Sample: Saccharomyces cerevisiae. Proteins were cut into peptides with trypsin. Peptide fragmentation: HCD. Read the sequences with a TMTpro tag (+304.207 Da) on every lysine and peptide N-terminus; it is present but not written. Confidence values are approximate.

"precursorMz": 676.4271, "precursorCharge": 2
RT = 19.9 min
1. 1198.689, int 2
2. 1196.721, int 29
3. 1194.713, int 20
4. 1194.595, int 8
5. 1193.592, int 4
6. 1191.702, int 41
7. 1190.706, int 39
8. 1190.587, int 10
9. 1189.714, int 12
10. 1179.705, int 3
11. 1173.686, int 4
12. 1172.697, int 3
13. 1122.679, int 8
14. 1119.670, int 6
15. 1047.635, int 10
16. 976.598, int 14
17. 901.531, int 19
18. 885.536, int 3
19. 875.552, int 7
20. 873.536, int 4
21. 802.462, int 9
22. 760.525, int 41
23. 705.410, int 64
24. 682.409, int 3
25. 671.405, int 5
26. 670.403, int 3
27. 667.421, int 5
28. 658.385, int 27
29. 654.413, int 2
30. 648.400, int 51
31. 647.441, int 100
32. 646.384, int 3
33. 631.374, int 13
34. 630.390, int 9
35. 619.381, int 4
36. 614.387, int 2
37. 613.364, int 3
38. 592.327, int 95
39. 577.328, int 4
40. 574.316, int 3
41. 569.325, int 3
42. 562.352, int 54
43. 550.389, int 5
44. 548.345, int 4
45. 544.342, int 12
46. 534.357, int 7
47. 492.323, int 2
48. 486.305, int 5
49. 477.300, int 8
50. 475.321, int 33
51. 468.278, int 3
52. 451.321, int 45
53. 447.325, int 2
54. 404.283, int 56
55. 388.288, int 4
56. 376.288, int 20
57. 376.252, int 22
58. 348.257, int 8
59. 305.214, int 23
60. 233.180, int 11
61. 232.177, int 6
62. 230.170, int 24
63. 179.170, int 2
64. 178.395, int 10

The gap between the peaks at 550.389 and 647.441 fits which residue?
gap=97.052; residue=proline (P); residue mass=97.053

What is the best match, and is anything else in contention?
* ATDLPVK [confident]

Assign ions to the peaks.
y1 451.321; y2 550.389; y3 647.441; y4 760.525; y5 875.552; y6 976.598; b1 376.252; b2 477.300; b3 592.327; b4 705.410; b5 802.462; b6 901.531; b3-H2O 574.316; a1 348.257; a6 873.536; precursor-H2O++ 667.421; cleaved tag 305.214

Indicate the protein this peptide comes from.
Vacuolar protein sorting-associated protein 29 (VPS29, P38759), residues 15 to 21.

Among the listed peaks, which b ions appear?
b1, b2, b3, b4, b5 and b6.